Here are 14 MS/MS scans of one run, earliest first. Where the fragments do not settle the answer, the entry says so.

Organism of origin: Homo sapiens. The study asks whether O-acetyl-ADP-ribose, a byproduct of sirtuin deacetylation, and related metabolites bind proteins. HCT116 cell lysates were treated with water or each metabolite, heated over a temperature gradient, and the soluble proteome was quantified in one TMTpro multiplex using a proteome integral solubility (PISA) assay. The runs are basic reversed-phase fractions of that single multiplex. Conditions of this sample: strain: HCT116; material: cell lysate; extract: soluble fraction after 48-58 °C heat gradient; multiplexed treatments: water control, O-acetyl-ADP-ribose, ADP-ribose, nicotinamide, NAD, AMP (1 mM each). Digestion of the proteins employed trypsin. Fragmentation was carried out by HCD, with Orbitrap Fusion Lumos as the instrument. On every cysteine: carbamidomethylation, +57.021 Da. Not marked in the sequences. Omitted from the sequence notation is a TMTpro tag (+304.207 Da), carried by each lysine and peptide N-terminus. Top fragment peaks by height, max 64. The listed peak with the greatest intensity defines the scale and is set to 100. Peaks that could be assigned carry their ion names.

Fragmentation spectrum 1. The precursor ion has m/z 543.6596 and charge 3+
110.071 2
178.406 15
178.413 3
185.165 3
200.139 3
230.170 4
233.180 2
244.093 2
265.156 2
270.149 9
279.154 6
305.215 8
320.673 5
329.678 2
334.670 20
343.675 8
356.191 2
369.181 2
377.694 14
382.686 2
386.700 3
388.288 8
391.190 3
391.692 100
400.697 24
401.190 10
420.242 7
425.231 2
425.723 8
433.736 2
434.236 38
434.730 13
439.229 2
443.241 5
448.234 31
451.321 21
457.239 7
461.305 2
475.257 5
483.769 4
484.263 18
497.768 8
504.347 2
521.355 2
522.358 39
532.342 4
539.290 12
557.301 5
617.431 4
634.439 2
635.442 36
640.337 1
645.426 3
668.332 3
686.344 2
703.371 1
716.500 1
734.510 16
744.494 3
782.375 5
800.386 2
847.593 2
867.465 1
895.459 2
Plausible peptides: unassigned

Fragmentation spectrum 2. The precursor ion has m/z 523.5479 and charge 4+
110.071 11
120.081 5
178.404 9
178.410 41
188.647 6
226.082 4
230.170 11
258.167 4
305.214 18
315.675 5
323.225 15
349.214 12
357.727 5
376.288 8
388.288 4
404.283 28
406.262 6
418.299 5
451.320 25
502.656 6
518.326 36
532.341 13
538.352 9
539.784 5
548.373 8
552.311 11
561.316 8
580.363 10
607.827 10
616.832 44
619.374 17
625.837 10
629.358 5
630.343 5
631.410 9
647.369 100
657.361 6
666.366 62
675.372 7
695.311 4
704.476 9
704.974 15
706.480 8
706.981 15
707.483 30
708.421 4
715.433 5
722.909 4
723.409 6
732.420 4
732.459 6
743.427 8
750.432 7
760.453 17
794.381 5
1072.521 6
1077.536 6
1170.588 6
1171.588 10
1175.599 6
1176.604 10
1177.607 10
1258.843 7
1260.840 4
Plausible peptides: unidentified

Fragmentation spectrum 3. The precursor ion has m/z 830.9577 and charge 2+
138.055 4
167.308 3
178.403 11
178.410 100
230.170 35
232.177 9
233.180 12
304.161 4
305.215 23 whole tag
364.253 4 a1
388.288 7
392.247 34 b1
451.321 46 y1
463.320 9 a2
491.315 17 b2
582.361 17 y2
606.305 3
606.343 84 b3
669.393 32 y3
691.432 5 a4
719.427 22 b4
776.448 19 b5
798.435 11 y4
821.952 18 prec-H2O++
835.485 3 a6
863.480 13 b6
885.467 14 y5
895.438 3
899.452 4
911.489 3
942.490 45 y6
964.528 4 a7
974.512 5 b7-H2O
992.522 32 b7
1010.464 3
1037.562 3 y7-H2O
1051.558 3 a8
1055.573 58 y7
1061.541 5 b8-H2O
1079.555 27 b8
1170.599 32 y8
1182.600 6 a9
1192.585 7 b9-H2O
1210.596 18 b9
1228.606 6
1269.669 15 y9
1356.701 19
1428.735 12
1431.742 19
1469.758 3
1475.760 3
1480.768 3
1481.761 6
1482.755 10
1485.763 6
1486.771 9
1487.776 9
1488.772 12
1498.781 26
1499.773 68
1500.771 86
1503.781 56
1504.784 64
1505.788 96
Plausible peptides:
* SVDLGSESMK 99%
Protein match: Hypoxia up-regulated protein 1 (HYOU1, Q9Y4L1)
Order not fixed by the main ion series: none

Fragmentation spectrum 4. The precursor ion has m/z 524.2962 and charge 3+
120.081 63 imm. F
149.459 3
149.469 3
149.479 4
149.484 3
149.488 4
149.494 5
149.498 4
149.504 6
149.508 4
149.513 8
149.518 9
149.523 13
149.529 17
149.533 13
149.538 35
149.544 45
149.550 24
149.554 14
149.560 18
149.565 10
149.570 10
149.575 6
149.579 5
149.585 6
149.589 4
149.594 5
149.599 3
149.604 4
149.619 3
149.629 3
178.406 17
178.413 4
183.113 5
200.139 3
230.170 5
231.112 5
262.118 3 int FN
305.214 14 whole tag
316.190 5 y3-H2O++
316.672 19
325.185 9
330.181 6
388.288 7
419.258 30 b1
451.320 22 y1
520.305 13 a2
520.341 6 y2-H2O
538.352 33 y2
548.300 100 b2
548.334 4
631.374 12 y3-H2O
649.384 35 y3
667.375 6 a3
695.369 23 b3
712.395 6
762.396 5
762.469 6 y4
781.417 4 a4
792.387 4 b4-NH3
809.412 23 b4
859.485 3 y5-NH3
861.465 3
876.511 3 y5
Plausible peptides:
* NEFNLE(-h2o)SK 85%
Order not fixed by the main ion series: none

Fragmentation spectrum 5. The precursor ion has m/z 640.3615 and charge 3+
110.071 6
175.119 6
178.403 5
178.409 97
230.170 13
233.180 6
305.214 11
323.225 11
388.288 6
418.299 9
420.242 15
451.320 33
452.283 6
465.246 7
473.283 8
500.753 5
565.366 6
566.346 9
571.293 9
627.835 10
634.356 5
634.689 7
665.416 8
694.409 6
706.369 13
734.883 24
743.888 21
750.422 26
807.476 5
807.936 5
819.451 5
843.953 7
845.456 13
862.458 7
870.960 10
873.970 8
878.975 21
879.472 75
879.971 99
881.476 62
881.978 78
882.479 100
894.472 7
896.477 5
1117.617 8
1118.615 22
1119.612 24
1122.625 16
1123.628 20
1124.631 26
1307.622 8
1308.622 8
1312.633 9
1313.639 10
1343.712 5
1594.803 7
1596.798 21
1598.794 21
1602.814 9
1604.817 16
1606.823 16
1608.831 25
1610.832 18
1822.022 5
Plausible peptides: no reliable match

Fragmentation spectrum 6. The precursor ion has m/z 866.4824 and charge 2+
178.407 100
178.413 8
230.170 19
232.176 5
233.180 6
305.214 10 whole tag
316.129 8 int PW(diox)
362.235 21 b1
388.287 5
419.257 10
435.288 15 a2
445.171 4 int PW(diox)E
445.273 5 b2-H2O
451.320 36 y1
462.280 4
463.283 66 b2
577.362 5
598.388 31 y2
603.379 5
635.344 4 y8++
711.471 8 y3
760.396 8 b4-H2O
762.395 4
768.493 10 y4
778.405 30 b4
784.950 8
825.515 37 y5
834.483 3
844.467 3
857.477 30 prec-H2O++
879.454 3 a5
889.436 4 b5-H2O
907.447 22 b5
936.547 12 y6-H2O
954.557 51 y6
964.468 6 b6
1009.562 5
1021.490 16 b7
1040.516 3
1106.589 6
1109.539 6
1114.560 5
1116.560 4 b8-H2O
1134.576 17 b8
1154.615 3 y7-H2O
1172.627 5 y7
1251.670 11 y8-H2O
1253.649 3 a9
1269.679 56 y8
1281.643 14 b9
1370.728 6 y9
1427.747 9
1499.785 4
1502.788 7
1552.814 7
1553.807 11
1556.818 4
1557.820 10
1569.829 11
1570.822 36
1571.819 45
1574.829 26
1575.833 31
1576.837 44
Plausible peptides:
* GTPW(diox)EGGLFK 90%
Protein match: SUMO-conjugating enzyme UBC9 (UBE2I, P63279)
Order not fixed by the main ion series: none

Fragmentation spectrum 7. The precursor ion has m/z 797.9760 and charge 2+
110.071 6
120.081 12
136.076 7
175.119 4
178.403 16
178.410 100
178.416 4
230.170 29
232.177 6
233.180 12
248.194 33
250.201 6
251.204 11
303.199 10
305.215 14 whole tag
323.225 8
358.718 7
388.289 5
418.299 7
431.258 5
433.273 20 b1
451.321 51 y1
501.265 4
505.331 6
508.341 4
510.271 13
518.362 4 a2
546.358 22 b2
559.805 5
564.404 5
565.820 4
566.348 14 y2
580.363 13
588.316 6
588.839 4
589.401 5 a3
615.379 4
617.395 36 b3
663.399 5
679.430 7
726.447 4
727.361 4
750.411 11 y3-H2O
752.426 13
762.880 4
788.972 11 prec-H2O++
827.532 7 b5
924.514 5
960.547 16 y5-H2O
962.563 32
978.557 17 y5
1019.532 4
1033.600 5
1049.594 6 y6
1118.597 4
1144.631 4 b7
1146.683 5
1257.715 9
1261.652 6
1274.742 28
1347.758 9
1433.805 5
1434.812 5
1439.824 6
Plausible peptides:
* QLAPIW(ox)DK 70%

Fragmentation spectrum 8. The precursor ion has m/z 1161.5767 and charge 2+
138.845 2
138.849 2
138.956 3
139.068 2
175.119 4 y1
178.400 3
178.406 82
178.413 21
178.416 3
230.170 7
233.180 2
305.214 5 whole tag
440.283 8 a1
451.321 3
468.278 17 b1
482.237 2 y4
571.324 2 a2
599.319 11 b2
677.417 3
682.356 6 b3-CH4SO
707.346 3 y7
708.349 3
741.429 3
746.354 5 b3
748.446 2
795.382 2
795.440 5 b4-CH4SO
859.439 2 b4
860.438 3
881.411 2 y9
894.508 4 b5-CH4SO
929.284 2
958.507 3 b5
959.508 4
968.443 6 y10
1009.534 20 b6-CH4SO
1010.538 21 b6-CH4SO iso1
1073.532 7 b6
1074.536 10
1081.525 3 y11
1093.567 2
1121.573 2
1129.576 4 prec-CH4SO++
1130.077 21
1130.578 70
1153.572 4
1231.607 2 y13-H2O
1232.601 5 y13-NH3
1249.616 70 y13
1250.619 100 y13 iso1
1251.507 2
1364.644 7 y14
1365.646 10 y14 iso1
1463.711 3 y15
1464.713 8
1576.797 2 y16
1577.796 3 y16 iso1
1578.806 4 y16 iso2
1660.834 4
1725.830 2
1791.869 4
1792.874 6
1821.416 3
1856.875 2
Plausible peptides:
* YMM(ox)IVDPAISSSGPAGSYR 98%
Protein match: Lysosomal alpha-glucosidase (GAA, P10253)
Order not fixed by the main ion series: P7-A8, G13-A15, G16-Y18

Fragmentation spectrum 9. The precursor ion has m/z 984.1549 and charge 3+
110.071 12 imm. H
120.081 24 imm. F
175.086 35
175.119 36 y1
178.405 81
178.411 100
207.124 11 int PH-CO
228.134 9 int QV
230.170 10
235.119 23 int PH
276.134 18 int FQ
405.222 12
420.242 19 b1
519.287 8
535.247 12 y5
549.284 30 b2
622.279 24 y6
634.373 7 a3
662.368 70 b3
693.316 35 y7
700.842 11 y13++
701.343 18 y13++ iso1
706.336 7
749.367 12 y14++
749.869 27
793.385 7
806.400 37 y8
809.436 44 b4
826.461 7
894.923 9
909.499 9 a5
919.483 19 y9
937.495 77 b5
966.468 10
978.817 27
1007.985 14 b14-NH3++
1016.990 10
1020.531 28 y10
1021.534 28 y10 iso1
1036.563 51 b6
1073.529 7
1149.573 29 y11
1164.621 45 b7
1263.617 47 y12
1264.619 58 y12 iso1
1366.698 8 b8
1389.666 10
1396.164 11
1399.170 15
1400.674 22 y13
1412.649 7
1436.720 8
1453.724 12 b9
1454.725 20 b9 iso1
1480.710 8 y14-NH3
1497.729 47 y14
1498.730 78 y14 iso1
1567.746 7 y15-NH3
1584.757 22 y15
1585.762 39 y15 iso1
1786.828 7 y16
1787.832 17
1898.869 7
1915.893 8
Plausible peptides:
* DEIFQVQW(ox)SPHNETILASSGTDR 90%
Protein match: Histone-binding protein RBBP4 (RBBP4, Q09028)
Order not fixed by the main ion series: S19-D22

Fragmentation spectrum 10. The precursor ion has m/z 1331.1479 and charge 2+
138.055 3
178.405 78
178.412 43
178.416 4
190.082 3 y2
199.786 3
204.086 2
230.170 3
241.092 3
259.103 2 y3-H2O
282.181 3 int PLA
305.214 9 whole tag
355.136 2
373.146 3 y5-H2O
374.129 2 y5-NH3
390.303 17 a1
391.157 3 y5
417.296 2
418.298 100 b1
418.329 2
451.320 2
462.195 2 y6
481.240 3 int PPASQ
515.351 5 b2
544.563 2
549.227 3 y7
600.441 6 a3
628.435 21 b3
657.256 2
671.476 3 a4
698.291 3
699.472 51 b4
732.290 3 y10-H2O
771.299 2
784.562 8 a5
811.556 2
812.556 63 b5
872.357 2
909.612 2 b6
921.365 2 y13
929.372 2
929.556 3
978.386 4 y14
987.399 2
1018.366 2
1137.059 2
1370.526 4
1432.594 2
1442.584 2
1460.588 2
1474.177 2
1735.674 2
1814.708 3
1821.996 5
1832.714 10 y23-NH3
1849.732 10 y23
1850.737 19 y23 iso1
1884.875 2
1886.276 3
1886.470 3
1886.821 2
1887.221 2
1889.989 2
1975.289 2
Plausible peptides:
* LPLALPPASQGCSSGGGGGGSSAGGSGN 90%
Protein match: Hsp70-binding protein 1 (HSPBP1, Q9NZL4)
Order not fixed by the main ion series: P7-S14, G16-S21, G24-S26, G27-N28

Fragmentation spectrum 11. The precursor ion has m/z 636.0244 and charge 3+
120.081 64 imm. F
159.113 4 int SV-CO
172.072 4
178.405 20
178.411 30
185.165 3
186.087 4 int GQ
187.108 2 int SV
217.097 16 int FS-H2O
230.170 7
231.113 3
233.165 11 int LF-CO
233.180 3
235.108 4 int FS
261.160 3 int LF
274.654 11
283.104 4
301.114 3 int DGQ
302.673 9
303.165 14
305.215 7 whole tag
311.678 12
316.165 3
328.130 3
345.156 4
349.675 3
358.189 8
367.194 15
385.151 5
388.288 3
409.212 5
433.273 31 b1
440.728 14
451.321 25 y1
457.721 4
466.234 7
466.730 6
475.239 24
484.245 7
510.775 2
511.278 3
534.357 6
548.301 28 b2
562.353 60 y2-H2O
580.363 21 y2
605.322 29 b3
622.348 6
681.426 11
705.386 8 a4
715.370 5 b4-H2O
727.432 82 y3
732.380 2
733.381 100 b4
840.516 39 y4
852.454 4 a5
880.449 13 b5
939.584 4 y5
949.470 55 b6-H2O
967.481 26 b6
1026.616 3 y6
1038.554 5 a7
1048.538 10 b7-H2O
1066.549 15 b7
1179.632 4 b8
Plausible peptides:
* QDGQFSVLFT(fo)K 90%
Protein match: Alpha-2-HS-glycoprotein (AHSG, P12763)
Order not fixed by the main ion series: none

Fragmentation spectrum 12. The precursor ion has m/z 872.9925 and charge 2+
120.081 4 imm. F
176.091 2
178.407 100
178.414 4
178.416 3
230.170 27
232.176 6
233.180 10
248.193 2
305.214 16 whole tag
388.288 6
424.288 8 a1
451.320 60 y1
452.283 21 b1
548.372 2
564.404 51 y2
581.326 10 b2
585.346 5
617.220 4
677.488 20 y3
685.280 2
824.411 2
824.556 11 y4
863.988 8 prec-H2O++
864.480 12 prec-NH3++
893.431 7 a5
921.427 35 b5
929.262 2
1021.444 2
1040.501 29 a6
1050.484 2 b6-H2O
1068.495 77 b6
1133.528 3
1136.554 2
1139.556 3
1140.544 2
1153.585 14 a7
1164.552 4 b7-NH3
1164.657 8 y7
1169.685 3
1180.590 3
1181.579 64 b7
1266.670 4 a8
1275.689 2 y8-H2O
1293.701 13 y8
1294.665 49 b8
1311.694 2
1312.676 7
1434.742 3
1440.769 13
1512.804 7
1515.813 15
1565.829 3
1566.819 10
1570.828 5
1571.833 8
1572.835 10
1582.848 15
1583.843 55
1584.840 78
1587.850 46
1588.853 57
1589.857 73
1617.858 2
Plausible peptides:
* FED(-h2o)ENFILK 55%
* FEDE(-h2o)NFILK 30%
Protein match: Peptidyl-prolyl cis-trans isomerase A (PPIA, P62937)

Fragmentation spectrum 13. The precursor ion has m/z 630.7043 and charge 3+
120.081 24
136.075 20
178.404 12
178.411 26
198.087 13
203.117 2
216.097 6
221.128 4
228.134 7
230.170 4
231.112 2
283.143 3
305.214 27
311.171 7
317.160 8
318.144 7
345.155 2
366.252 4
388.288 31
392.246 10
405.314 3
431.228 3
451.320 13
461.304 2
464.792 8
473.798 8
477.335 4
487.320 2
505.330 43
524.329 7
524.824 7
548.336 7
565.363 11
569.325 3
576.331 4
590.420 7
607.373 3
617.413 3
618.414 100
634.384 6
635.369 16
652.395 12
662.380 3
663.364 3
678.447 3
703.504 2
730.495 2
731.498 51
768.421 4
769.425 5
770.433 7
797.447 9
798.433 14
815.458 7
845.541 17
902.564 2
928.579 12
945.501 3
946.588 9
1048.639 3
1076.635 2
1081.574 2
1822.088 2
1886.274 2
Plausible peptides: no peptide assigned

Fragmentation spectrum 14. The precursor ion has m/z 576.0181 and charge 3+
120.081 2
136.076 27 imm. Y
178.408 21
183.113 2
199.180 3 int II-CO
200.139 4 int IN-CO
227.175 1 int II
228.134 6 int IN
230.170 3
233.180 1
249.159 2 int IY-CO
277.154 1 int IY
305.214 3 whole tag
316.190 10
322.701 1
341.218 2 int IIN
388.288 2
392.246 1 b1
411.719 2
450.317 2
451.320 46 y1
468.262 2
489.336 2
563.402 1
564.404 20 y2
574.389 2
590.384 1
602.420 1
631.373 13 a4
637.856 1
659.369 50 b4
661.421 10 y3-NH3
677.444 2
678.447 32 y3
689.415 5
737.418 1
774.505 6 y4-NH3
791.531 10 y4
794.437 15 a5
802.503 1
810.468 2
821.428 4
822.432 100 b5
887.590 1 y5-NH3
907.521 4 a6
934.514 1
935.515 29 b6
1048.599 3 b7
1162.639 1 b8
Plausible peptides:
* SD(-h2o)GIYIINLK 85%
Order not fixed by the main ion series: D2-I4